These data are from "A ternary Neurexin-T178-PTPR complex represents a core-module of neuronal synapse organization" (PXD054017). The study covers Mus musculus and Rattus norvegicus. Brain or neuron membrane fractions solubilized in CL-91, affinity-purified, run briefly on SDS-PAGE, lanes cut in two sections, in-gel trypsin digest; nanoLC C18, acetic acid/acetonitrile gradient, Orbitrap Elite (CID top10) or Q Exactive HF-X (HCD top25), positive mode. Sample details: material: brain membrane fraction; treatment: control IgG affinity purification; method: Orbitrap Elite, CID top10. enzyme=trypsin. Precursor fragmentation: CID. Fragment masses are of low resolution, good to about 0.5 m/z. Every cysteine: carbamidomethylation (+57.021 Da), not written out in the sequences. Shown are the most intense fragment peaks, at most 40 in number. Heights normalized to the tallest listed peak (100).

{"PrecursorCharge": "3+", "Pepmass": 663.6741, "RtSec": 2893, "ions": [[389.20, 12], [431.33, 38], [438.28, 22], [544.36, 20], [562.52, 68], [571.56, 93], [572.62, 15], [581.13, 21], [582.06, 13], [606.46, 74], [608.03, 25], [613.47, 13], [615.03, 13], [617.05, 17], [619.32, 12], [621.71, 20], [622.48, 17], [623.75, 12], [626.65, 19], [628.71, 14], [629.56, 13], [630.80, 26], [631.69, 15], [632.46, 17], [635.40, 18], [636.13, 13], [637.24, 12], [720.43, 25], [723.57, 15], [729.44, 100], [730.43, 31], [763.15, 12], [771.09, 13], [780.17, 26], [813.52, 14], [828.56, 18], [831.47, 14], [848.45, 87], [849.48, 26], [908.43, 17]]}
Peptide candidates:
1. TDKLDFQPDTVANIQQR [very likely]
Mods: none
Formula: C85H137N25O30
Precursor error: +2.1 ppm
Backbone bonds with an ion: 6 of 16
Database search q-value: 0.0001
Measured neutral mass: 1988.000 Da
Interpreted peaks:
y3: 431.33
y4: 544.36
y10-H2O++: 562.52
y10++: 571.56
b11++: 630.80
y11++: 635.40
b6: 720.43
b13++: 723.57
y6: 729.44
y6 isotope: 730.43
b14-H2O++: 771.09
b14++: 780.17
y7: 828.56
b7-NH3: 831.47
b7: 848.45
b7 isotope: 849.48